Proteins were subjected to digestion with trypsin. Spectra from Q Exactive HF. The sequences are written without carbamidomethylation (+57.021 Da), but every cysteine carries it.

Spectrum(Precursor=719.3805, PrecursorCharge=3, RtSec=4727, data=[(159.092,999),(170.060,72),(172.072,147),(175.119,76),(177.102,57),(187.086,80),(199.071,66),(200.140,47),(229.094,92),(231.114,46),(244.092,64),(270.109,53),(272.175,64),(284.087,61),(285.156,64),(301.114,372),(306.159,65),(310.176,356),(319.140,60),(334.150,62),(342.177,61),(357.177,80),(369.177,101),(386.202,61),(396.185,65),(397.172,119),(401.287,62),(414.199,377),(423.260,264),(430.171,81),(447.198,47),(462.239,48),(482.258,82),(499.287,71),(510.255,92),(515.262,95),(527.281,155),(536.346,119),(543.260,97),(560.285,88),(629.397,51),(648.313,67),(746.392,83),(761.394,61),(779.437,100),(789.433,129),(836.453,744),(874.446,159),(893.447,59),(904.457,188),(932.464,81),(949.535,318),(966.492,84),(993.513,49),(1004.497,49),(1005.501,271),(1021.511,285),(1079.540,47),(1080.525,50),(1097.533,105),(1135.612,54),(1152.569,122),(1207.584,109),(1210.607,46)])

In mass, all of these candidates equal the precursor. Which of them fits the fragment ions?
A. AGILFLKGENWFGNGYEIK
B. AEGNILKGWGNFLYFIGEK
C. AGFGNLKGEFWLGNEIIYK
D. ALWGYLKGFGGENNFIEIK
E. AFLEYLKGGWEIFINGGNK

It's C: AGFGNLKGEFWLGNEIIYK.

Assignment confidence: 99%
Ions assigned:
imm(W): 159.092
GN internal: 172.072
NE internal: 244.092
GNL internal: 285.156
GNE internal: 301.114
y2: 310.176
FGN internal: 319.140
NEI internal: 357.177
LGNE internal: 414.199
y3: 423.260
b5-NH3: 430.171
b5: 447.198
y4: 536.346
b6-NH3: 543.260
b6: 560.285
y6: 779.437
y7: 836.453
b9: 874.446
y8: 949.535
a10: 993.513
b10-NH3: 1004.497
b18^2: 1005.501
b10: 1021.511
y9: 1135.612
b11: 1207.584
Looks chimeric with: ESAFTDCLDLLR (2+, m/z 720.35): y1 175.119, y3 401.287, y5 629.397, y6 789.433, y7 904.457, y9 1152.569